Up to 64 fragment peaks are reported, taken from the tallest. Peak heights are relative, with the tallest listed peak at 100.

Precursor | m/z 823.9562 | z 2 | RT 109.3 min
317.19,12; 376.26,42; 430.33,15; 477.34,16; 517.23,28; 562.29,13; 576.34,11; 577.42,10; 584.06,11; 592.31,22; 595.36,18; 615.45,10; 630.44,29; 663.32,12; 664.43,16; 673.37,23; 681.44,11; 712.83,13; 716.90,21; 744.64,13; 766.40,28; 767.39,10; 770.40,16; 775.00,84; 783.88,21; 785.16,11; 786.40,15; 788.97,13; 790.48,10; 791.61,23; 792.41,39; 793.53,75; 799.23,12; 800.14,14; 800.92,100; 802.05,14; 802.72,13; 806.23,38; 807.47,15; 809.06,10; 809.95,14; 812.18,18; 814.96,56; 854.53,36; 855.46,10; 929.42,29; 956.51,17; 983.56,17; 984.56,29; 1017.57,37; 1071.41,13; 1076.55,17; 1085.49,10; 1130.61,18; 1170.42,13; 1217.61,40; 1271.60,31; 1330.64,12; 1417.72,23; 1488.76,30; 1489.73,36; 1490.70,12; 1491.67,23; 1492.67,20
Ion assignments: 317.19 = b1, 376.26 = y1, 430.33 = b2, 517.23 = b3, 562.29 = y3, 630.44 = b4, 673.37 = y4-18, 793.53 = b5, 814.96 = parent-18^2, 854.53 = y5, 855.46 = y5+i, 956.51 = b6, 1017.57 = y6, 1085.49 = b7, 1130.61 = y7, 1217.61 = y8, 1271.60 = b9, 1330.64 = y9
Top candidate: [+229.1629]-SISLYYT[+27.9949]GEK[+229.1629] - more likely than not

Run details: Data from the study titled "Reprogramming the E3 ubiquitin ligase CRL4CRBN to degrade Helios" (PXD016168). The sample derives from Homo sapiens. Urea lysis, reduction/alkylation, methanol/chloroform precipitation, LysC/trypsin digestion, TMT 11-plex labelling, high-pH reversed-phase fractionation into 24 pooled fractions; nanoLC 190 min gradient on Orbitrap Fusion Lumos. Recorded for this sample: run type: fraction series; strain: Jurkat; material: cells; health: T-cell acute lymphoblastic leukemia cell line; time: 4 hours; tmt channels: vehicle (DMSO) x3, ALV1 1 µM, ALV2 1 µM; fraction: 2. Peptides were generated by digestion with trypsin. Which instrument and fragmentation? Orbitrap Fusion Lumos and CID. Low-resolution MS/MS; allow 0.5 m/z on fragment masses.